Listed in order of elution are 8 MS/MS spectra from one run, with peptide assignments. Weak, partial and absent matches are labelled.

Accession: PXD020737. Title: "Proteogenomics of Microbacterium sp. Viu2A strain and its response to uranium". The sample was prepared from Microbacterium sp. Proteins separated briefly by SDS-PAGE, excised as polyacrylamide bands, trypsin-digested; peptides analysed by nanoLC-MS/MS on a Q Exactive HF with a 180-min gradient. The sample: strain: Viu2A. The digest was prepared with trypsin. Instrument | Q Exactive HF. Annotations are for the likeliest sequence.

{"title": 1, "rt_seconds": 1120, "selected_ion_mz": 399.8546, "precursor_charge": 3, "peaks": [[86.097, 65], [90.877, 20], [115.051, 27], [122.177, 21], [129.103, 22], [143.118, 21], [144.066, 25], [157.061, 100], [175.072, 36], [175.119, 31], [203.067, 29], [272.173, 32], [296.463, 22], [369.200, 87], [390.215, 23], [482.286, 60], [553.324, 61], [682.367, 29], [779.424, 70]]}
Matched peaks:
m/z 175.119: y1 +R
m/z 369.200: y3 +GH
m/z 482.286: y4 +I
m/z 553.324: y5 +A
m/z 682.367: y6 +E
m/z 779.424: y7 +P
m/z 390.215: y7^2
m/z 203.067: b2 +SD
m/z 175.072: a2
m/z 86.097: Imm-L/I
Ranking:
#1 SDDTPEAIGHR, secure
Stretches of unproven order: S1-D2, D3-T4, G9-H10

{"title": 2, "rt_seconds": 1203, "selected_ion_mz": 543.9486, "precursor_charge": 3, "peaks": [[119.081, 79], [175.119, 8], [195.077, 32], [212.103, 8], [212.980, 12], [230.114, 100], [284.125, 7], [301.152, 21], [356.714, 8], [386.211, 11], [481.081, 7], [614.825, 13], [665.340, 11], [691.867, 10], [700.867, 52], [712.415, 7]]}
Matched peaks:
m/z 175.119: y1 +R
m/z 386.211: y3 +PN
m/z 712.415: y6 +AVR
m/z 356.714: y6^2
m/z 614.825: y11^2
m/z 665.340: y12^2 +T
m/z 700.867: y13^2 +A
m/z 230.114: b2 +TQ
m/z 301.152: b3 +A
m/z 691.867: y13-H2O^2
m/z 212.103: b2-H2O
m/z 284.125: b3-NH3
Ranking:
#1 TQATTQATDAVRPNR, probable
Source protein: Hydroxyphenylacetyl-CoA thioesterase PaaI (paaI, A0AAJ5VD69) | Stretches of unproven order: T1-Q2, T5-D9, A10-R12, P13-N14

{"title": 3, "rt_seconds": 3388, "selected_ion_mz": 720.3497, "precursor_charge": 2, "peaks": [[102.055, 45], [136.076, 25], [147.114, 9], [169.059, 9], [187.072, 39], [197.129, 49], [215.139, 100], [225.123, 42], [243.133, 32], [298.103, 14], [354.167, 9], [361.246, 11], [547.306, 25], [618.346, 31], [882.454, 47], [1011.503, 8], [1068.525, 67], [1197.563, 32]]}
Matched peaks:
m/z 147.114: y1 +K
m/z 361.246: y3 +TL
m/z 547.306: y5 +AD
m/z 618.346: y6 +A
m/z 882.454: y8 +YT
m/z 1011.503: y9 +E
m/z 1068.525: y10 +G
m/z 1197.563: y11 +E
m/z 243.133: b2 +EL
m/z 225.123: b2-H2O
m/z 354.167: b3-H2O
m/z 102.055: a1
m/z 215.139: a2
m/z 169.059: EG-H2O internal
m/z 187.072: EG internal
m/z 136.076: Imm-Y
Ranking:
#1 ELEGEYTAADTLK, secure
Stretches of unproven order: E1-L2, Y6-T7, A9-D10, T11-L12

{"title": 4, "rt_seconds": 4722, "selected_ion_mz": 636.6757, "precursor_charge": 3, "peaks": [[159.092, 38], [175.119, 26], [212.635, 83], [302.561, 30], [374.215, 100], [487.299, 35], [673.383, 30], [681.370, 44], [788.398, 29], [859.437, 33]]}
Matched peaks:
m/z 175.119: y1 +R
m/z 374.215: y4 +GAA
m/z 487.299: y5 +I
m/z 673.383: y6 +W
m/z 788.398: y7 +D
m/z 859.437: y8 +A
m/z 212.635: b4^2
m/z 681.370: b7 +EAG
m/z 159.092: Imm-W
Ranking:
#1 RPAVEAGPVTAADWIGAAR, probable
Stretches of unproven order: R1-V4, E5-G7, P8-A11, G16-A18

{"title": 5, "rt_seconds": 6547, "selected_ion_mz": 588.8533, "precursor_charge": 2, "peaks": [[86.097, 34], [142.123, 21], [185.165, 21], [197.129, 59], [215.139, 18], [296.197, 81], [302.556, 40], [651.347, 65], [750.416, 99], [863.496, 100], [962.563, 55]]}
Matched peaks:
m/z 651.347: y5
m/z 750.416: y6 +V
m/z 863.496: y7 +L
m/z 962.563: y8 +V
m/z 215.139: b2 +LT
m/z 197.129: b2-H2O
m/z 296.197: b3-H2O
m/z 86.097: Imm-L/I
Ranking:
#1 LTVLVSLFER, probable
Stretches of unproven order: L1-T2, S6-R10

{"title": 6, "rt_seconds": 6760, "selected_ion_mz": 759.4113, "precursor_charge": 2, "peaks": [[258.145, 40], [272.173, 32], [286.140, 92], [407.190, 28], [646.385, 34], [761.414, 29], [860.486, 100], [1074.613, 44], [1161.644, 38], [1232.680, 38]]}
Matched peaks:
m/z 646.385: y6
m/z 761.414: y7 +D
m/z 860.486: y8 +V
m/z 1074.613: y10 +TI
m/z 1161.644: y11 +S
m/z 1232.680: y12 +A
m/z 286.140: b3 +DGI
m/z 258.145: a3
Ranking:
#1 DGIASTIVDATSLVR, probable
Stretches of unproven order: D1-I3, T6-I7, A10-R15

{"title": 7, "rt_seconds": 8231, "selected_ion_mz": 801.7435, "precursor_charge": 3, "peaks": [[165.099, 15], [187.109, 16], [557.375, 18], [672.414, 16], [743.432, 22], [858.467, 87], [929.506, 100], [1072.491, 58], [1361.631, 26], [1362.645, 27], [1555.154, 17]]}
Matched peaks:
m/z 557.375: y5
m/z 743.432: y7 +AD
m/z 858.467: y8 +D
m/z 929.506: y9 +A
m/z 1072.491: b10
m/z 1361.631: b13 +FAA
m/z 187.109: a2
m/z 1362.645: b13 13C
Ranking:
#1 DVDGTDREALFAALADADAVLVR, probable
Stretches of unproven order: D1-L10, F11-A13, A17-D18, A19-R23

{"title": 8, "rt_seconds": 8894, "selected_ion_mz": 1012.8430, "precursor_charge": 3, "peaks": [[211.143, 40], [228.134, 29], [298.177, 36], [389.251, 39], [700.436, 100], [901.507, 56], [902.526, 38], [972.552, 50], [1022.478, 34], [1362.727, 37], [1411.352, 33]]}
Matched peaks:
m/z 389.251: y3 +LTR
m/z 700.436: y6 +PTL
m/z 901.507: y8 +SN
m/z 972.552: y9 +A
Ranking:
#1 RLEENASPENFMSAVFELASNPTLLTR, uncertain